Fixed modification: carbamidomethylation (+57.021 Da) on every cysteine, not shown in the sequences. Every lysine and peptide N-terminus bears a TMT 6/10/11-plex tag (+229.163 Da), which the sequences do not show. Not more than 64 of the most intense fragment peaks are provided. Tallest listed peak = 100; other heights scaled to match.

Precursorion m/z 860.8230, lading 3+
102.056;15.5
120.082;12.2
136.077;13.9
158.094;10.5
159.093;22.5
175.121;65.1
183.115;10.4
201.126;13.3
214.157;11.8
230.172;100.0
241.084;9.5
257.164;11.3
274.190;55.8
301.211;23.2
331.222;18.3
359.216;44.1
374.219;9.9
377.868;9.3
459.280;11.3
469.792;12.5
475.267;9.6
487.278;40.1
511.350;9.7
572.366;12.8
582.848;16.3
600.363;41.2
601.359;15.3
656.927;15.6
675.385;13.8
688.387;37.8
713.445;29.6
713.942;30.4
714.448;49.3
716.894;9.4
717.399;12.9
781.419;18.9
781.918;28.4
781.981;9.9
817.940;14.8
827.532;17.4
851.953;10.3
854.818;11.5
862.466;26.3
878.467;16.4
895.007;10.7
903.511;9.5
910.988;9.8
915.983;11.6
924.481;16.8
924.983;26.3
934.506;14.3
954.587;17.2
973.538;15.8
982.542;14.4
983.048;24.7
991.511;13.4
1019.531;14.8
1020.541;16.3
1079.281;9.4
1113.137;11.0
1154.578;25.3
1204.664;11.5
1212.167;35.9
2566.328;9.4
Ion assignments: y1 175.121; y2 274.190; y8 862.466; y9 991.511; y10 1154.578; y14^2 934.506; b1 359.216; b2 487.278; b3 600.363; b4 713.445; b6 954.587; b8^2 713.942; b11^2 903.511; b13^2 982.542; y1-NH3 158.094; y2-NH3 257.164; b11-NH3^2 895.007; b13-H2O^2 973.538; a1 331.222; a2 459.280; a3 572.366; parent-H2O^3 854.818; SL-H2O internal 183.115; SL internal 201.126; QKD internal 601.359; imm. E 102.056; imm. Y 136.077; whole tag 230.172; b8^2+i 714.448; b13^2+i 983.048
Candidate: EQILLQKDYESASLTEVR
Certainty: 0.99
Could also be: -
Mods: only the fixed ones
Explained intensity: 60%
Protein match: Alpha-actinin-2 (Actn2, Q9JI91)
Protein positions: 421-438
Measured neutral mass: 2579.447 Da
Residues the ladder does not order: L5-Q6, K7-D8, A12-S13, L14-E16

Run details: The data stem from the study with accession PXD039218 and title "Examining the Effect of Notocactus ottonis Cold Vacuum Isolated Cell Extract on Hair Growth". Experimental condition: organism: Mus musculus; material: skin; treatment: vehicle (propylene glycol, ethanol, water); time: 1 week; fraction: 4. Protease: trypsin. The spectra come from Q Exactive, and fragmentation was by HCD.